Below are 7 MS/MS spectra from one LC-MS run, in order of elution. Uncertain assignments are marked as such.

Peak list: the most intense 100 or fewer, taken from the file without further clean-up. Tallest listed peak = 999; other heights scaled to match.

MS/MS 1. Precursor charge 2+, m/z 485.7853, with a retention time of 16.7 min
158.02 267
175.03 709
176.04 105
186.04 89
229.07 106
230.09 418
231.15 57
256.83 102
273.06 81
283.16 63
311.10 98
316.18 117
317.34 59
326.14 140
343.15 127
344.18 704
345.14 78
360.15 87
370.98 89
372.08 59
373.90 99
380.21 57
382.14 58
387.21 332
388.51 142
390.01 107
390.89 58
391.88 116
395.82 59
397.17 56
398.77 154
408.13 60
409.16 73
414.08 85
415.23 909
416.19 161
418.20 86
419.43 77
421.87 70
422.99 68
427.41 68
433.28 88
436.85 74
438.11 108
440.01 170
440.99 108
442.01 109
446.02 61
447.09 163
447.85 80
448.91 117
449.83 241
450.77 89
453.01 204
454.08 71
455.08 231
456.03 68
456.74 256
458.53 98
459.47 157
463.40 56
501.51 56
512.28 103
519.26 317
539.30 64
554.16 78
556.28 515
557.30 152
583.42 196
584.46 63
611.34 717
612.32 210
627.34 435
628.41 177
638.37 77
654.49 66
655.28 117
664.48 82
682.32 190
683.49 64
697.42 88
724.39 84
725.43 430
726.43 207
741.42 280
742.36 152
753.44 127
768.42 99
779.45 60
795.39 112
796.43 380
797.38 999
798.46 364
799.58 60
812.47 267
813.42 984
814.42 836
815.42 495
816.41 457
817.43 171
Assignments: 175.03 y1; 360.15 y3; 230.09 y4^2; 556.28 y5; 627.34 y6; 344.18 b1; 415.23 b2; 512.28 b3; 611.34 b4; 725.43 b5; 796.43 b6; 158.02 y1-17; 229.07 y2-17; 343.15 y3-17; 539.30 y5-17; 397.17 b2-18; 779.45 b6-17; 316.18 a1; 387.21 a2; 416.19 b2 iso1; 557.30 y5 iso1; 612.32 b4 iso1; 628.41 y6 iso1; 726.43 b5 iso1
Call: (tmt)-NAPVNAR (prob. 0.80)

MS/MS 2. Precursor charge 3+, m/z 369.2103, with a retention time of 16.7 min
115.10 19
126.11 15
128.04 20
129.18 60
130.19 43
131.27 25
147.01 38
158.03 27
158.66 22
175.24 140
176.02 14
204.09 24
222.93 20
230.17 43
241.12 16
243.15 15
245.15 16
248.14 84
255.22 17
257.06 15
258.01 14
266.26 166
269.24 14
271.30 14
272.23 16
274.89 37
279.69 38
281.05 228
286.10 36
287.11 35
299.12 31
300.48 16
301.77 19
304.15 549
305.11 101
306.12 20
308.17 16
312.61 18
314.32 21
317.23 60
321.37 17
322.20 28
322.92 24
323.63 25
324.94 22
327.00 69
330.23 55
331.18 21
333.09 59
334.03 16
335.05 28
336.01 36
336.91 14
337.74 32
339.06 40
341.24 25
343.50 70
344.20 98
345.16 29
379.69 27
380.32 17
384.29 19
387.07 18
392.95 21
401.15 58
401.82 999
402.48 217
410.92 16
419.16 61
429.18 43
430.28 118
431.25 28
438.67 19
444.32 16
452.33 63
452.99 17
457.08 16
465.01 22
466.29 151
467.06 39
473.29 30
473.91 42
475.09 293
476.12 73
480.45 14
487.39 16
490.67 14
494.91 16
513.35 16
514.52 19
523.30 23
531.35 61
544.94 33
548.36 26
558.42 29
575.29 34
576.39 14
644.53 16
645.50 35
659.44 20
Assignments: 175.24 y1; 304.15 y2; 419.16 y3; 575.29 y4; 317.23 b1; 430.28 b2; 531.35 b3; 266.26 b3^2; 344.20 b4^2; 401.82 b5^2; 466.29 b6^2; 431.25 b2 iso1; 576.39 y4 iso1
Call: (tmt)-SLTRDER (prob. 0.85) / (tmt)-STIRDER (prob. 0.05)
The fragments do not clearly separate these candidates.
Theoretical neutral mass: 1104.6090 Da
Organism: Pelagomonas calceolata
Stretches of unproven order: none

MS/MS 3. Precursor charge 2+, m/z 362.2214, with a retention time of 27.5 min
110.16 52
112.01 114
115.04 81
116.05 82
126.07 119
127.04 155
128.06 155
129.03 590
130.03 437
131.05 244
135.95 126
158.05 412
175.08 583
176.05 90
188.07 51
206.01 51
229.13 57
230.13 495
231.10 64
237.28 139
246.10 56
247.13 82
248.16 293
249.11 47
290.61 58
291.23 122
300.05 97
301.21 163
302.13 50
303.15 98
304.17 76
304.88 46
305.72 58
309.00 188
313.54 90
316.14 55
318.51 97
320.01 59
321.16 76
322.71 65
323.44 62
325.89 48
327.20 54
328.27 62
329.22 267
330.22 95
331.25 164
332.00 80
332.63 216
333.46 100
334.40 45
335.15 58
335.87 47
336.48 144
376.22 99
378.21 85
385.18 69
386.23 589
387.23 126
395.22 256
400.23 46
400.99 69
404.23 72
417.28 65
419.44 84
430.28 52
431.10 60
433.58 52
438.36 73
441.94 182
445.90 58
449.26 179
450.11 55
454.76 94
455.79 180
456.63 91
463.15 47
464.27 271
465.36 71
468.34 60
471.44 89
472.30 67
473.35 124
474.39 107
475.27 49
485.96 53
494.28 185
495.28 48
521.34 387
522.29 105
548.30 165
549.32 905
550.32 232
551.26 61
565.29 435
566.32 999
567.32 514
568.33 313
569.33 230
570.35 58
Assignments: none
Call: not identified

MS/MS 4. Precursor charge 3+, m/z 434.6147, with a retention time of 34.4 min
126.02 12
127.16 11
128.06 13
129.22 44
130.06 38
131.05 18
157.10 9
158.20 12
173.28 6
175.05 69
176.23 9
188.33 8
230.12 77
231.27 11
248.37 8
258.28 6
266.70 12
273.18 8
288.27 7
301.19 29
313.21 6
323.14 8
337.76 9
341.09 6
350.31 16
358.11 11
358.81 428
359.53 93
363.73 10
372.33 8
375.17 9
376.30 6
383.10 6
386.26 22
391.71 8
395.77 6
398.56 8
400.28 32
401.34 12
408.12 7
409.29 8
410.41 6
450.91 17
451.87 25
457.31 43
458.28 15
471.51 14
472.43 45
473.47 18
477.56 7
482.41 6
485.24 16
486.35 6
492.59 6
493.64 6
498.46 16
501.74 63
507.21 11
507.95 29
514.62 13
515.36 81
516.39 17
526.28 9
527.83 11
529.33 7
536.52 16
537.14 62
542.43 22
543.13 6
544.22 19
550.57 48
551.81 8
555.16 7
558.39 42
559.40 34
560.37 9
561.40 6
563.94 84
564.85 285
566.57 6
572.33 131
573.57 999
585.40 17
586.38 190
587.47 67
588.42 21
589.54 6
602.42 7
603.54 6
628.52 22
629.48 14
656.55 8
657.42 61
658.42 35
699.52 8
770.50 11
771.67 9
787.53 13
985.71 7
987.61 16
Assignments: 175.05 y1; 358.81 y4^2; 451.87 y6^2; 301.19 b1; 400.28 b2; 457.31 b3; 586.38 b4; 657.42 b5; 564.85 b7^2; 515.36 y2-17; 628.52 y3-17; 401.34 b2 iso1; 458.28 b3 iso1; 516.39 y2-17 iso1; 587.47 b4 iso1
Call: (tmt)-AVGEAIK(tmt)R (prob. 0.95)
Theoretical neutral mass: 1300.8233 Da
Stretches of unproven order: I6-K7

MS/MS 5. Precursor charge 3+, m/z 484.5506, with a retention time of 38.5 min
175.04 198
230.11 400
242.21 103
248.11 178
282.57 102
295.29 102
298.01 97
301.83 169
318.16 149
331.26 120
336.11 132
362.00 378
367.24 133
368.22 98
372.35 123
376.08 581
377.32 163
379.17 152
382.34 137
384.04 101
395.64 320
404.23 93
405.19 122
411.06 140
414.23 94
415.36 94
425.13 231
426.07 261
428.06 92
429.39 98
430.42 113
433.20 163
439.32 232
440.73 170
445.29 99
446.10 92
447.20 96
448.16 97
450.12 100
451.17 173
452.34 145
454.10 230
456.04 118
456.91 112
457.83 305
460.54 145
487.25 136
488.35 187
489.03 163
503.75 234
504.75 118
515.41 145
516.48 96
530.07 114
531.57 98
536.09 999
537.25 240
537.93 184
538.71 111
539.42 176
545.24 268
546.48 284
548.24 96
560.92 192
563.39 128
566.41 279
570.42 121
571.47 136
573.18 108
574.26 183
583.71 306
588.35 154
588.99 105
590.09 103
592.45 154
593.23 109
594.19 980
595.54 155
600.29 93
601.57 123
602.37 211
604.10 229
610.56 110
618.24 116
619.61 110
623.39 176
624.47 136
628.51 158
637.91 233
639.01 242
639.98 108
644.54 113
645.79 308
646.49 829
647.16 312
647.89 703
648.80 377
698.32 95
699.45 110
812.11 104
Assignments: none
Call: none found

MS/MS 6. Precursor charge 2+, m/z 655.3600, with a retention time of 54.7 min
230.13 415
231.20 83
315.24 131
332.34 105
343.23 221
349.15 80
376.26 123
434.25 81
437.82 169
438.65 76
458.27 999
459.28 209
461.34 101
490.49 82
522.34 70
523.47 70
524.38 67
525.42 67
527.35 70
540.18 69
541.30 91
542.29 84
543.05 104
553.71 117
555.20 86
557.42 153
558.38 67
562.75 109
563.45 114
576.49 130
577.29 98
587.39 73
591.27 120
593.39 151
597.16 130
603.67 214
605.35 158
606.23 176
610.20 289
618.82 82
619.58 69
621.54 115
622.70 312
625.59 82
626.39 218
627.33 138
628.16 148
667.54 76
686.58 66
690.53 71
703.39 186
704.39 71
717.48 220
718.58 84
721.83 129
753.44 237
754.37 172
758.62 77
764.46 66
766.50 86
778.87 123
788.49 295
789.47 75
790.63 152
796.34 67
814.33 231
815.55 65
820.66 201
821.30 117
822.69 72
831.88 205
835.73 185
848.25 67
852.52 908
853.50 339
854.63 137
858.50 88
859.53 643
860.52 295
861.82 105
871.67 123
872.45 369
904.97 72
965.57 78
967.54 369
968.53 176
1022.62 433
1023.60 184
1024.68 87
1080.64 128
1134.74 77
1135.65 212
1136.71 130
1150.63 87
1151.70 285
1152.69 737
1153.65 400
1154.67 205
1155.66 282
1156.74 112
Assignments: 522.34 y4; 593.39 y5; 753.44 y6; 852.52 y7; 967.54 y8; 343.23 b1; 458.27 b2; 557.42 b3; 717.48 b4; 788.49 b5; 859.53 b6; 1022.62 b7; 1135.65 b8; 315.24 a1; 459.28 b2 iso1; 558.38 b3 iso1; 718.58 b4 iso1; 789.47 b5 iso1; 853.50 y7 iso1; 860.52 b6 iso1; 968.53 y8 iso1; 1023.60 b7 iso1; 1136.71 b8 iso1
Call: (tmt)-LDVC(cam)AAYLR (prob. 0.98)
Theoretical neutral mass: 1308.7063 Da
Stretches of unproven order: none

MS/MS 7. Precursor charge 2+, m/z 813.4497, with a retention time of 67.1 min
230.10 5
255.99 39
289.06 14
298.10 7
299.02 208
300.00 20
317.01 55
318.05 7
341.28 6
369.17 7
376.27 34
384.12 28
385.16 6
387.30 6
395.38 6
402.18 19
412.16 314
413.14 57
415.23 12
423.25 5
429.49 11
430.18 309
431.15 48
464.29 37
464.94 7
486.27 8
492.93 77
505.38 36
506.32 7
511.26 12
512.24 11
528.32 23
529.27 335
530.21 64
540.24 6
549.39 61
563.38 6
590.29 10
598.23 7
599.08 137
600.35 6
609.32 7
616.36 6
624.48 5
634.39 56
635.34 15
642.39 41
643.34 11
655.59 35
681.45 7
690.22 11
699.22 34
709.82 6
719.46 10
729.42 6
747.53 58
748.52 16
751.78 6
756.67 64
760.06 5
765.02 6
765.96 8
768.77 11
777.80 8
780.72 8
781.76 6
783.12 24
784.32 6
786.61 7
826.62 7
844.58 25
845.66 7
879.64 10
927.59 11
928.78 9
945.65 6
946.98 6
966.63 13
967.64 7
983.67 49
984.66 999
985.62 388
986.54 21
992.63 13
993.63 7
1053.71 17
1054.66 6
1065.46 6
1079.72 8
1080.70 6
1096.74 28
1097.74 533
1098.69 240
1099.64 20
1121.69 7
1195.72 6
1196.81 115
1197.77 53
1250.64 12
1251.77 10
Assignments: none
Call: no reliable match

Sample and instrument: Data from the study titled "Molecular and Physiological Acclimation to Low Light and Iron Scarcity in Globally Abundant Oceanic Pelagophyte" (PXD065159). The analysed material came from Pelagomonas calceolata. Cell pellets lysed, proteins reduced, alkylated, trypsin digested, C18 desalted, TMT10plex labelled with pooled reference channels, five sets fractionated by high-pH C18 and analysed on an LTQ Orbitrap Velos. Peptides were produced with trypsin as the protease. MS2 spectra: CID, acquired on LTQ Orbitrap Velos. Fragment masses are of low resolution, good to about 0.5 m/z.